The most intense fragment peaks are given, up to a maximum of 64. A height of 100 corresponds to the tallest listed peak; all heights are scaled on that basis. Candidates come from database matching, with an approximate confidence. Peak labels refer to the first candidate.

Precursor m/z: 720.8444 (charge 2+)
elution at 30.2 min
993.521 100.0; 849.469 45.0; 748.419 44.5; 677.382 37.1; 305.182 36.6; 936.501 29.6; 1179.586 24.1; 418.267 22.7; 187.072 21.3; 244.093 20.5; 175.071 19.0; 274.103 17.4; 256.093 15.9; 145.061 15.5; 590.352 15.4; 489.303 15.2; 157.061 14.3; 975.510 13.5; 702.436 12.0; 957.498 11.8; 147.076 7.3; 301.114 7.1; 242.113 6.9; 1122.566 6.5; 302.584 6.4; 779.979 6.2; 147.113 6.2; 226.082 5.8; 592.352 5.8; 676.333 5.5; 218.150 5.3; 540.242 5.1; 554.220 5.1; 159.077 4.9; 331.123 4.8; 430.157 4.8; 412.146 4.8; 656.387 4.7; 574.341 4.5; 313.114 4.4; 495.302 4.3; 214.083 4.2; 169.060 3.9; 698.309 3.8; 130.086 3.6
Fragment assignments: 993.521 (y11), 849.469 (y9), 748.419 (y8), 677.382 (y7), 305.182 (y3), 936.501 (y10), 1179.586 (y13), 418.267 (y4), 187.072 (internal GE), 244.093 (b3-H2O), 175.071 (b2), 274.103 (internal SGE), 256.093 (internal SGE-H2O), 145.061 (internal SG), 590.352 (y6), 489.303 (y5), 157.061 (b2-H2O), 975.510 (y11-H2O), 147.076 (a2), 301.114 (b4-H2O), 1122.566 (y12), 147.113 (y1), 218.150 (y2), 159.077 (internal AS), 331.123 (internal SGEG), 430.157 (b5-H2O), 169.060 (internal GE-H2O), 130.086 (y1-NH3)
Assignment: SSSGEGSTASTALSAK
Probability correct: 99%
Other possibilities: none
Formula: C56H97N17O27
Calculated mass: 1439.6740 Da
Bonds covered: 14 of 15
Measured neutral mass: 1439.674 Da

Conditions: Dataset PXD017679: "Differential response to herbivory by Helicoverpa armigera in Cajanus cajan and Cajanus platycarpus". Biological source: Cajanus cajan. Conditions of this sample: material: leaf. Enzyme: trypsin. The instrument used was Q Exactive HF.